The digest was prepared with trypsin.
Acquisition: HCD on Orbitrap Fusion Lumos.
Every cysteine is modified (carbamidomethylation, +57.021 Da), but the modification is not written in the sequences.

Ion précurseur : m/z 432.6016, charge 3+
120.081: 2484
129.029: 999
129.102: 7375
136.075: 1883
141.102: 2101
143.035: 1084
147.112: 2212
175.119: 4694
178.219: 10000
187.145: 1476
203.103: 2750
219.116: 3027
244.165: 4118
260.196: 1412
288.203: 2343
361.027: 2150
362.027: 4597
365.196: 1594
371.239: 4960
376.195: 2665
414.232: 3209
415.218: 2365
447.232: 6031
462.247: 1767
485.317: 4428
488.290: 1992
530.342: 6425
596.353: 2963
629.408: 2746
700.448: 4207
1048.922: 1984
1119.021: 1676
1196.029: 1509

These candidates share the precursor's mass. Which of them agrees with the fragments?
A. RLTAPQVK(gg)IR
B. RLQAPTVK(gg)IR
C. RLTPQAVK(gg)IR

The peptide is RLTPQAVK(gg)IR (C).

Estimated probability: 0.99
Ions assigned:
y1	175.119
y2	288.203
y3	530.342
y4	629.408
y5	700.448
b3	371.239
b5	596.353